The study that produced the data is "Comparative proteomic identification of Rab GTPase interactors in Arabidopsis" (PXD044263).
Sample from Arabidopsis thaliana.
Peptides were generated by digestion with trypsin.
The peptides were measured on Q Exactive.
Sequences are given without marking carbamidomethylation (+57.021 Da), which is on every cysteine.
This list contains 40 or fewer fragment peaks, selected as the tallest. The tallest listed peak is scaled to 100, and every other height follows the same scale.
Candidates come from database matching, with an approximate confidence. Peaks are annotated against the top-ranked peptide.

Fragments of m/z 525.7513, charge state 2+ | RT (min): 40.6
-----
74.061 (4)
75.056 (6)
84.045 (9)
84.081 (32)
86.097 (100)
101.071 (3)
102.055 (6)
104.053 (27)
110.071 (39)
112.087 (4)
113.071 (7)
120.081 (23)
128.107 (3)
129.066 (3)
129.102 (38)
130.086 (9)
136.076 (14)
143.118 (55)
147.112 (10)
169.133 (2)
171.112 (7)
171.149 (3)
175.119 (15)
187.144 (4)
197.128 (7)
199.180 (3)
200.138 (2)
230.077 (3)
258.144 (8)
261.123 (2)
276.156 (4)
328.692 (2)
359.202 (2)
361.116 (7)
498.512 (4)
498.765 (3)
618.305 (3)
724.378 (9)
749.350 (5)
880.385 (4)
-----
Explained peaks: 86.097 (L/I immonium); 143.118 (a2); 129.102 (y1-H2O); 84.081 (K-NH3 immonium); 104.053 (M immonium); 147.112 (y1); 84.045 (E-H2O immonium); 130.086 (y1-NH3); 258.144 (y2-H2O); 171.112 (b2); 361.116 (int. MDN); 102.055 (E immonium); 749.350 (y6); 880.385 (y7); 276.156 (y2); 618.305 (y5); 230.077 (int. DN)
Ranking: {"GIMMDNIEK": "99%"}
Formula: C43H75N11O15S2 | Monoisotopic mass: 1049.4886 Da | Precursor error: -0.5 ppm | Bond coverage: 5 of 8 | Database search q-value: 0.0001 | Species: Arabidopsis thaliana | Observed mass: 1049.488 Da